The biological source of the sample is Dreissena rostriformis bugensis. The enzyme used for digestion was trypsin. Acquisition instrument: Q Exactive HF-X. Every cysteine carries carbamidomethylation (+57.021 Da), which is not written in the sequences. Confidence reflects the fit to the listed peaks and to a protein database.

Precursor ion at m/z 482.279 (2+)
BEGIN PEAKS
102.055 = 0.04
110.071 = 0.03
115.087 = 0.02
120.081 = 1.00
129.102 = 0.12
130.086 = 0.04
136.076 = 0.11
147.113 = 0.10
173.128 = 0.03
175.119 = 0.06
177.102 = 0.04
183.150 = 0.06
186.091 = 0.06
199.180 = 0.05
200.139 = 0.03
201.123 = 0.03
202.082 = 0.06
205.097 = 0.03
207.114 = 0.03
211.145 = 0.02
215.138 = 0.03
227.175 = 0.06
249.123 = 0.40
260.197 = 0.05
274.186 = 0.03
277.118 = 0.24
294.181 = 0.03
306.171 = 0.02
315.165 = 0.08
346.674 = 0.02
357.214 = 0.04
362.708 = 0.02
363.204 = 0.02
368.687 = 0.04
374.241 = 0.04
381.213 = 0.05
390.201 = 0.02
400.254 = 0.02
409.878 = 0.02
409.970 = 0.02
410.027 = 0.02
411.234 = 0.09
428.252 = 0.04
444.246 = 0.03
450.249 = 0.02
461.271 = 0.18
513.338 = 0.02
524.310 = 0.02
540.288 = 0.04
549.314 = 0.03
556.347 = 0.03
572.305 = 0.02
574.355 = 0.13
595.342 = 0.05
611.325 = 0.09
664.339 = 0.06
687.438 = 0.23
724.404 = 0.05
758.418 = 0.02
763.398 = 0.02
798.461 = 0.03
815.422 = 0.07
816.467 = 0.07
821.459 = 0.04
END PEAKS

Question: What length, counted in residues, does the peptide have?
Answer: Residues: 8.

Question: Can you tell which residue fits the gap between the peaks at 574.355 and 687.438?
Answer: The two peaks differ by 113.083; this matches leucine or isoleucine (L/I), residue mass 113.084.

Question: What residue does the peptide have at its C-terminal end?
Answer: Lysine, symbol K.

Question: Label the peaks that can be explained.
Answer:
- 102.055: imm. E
- 120.081: imm. F
- 129.102: y1-H2O
- 130.086: y1-NH3
- 147.113: y1
- 173.128: internal LS-CO
- 199.180: internal LL-CO
- 201.123: internal LS
- 202.082: internal SN
- 227.175: internal LL
- 249.123: a2
- 260.197: y2
- 277.118: b2
- 315.165: internal LSN
- 357.214: y3-NH3
- 374.241: y3
- 390.201: b3
- 428.252: internal LLSN
- 444.246: y4-NH3
- 461.271: y4
- 556.347: y5-H2O
- 572.305: b5-H2O
- 574.355: y5
- 687.438: y6

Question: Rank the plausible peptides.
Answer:
  FELLSNLK [0.99]